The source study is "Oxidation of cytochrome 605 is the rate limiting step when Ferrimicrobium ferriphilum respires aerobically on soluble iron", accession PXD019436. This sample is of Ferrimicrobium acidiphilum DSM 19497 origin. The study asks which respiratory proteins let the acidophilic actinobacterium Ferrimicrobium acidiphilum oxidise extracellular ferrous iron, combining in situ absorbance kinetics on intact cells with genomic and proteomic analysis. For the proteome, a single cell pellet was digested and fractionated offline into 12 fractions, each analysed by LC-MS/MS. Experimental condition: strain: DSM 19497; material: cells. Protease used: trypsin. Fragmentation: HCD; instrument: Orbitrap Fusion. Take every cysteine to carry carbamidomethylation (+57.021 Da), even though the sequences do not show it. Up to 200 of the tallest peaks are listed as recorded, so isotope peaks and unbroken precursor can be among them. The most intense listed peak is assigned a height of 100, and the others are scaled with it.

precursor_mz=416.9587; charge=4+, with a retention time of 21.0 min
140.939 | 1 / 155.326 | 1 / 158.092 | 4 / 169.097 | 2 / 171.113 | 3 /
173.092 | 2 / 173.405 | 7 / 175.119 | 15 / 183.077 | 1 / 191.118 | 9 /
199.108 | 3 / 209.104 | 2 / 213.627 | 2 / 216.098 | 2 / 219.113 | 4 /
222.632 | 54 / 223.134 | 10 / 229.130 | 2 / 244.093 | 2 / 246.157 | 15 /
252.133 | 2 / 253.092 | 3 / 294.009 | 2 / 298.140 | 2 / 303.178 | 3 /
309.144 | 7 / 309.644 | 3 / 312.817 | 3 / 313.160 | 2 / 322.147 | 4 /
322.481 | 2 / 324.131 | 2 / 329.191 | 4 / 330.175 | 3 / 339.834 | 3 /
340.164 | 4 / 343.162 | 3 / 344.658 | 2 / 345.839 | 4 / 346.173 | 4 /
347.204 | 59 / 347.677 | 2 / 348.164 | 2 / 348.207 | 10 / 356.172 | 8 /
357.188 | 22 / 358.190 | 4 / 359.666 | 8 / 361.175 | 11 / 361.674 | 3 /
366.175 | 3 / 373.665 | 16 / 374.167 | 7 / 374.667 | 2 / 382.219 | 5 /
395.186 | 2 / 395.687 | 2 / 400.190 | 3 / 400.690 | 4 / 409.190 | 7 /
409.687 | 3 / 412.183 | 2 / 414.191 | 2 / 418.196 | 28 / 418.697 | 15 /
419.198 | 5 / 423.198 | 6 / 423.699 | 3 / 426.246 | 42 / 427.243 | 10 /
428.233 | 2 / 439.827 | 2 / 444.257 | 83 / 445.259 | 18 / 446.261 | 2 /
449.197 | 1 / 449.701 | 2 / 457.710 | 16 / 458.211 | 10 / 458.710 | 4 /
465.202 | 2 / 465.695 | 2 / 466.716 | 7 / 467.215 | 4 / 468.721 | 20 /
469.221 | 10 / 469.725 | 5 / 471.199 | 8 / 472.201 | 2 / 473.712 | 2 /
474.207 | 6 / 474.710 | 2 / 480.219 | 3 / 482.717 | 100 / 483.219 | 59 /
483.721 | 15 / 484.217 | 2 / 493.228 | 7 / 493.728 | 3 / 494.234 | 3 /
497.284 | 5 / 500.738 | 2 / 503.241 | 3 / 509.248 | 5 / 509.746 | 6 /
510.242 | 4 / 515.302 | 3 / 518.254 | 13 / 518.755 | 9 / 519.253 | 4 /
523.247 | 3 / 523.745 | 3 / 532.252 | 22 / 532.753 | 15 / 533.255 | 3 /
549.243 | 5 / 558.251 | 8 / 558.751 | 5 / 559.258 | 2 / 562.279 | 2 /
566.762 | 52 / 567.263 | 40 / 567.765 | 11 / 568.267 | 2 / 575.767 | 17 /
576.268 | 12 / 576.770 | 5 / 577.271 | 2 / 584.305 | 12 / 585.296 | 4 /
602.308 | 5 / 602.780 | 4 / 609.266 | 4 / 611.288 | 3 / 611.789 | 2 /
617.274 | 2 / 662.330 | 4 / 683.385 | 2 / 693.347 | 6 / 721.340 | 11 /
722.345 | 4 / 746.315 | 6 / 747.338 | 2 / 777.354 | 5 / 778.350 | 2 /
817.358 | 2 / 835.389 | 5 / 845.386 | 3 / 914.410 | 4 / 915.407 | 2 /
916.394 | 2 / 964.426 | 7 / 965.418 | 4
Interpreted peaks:
y1: 175.119
y2: 246.157
y3: 347.204
y4: 444.257
y4^2: 222.632
b2: 219.113
b3: 356.172
b4: 471.199
b6: 721.340
b6^2: 361.175
b7: 835.389
b8: 964.426
b8^2: 482.717
b8^3: 322.147
b9^2: 532.252
b10^2: 575.767
b11^2: 611.288
y1-17: 158.092
y2-17: 229.130
y3-18: 329.191
y3-17: 330.175
y4-18: 426.246
y4-18^2: 213.627
y5-18: 497.284
y6-17: 585.296
y7-18: 683.385
b7-18^2: 409.190
b7-17^2: 409.687
b8-18^2: 473.712
b8-17^2: 474.207
b9-18^2: 523.247
b10-18^2: 566.762
a2: 191.118
a6: 693.347
internal AP: 169.097
internal PT-28: 171.113
internal TA: 173.092
internal PT: 199.108
internal AH: 209.104
internal NE-28: 216.098
internal NE: 244.093
internal HD: 253.092
internal AHD: 324.131
internal NEV: 343.162
internal HDL: 366.175
internal DLHN: 480.219
internal LHNE: 494.234
y4^2 iso1: 223.134
b8^3 iso1: 322.481
y3 iso1: 348.207
b6^2 iso1: 361.674
y4 iso1: 445.259
y4 iso2: 446.261
b4 iso1: 472.201
b8-17^2 iso1: 474.710
b8^2 iso1: 483.219
b8^2 iso2: 483.721
b9-18^2 iso1: 523.745
b9^2 iso1: 532.753
b9^2 iso2: 533.255
b10-18^2 iso1: 567.263
b10-18^2 iso2: 567.765
b10-18^2 iso3: 568.267
b10^2 iso1: 576.268
b10^2 iso2: 576.770
b10^2 iso3: 577.271
b11^2 iso1: 611.789
b6 iso1: 722.345
Peptide: FAHDLHNEVSAPTAR
Probability correct: 99%
Modified residues: none; Molecular formula: C72H109N23O23; Precursor mass error: -0.6 ppm; Intensity explained: 66%; Cleavages seen: 12 of 14; Taxon: Ferrimicrobium acidiphilum; Stretches of unproven order: F1-A2, L5-H6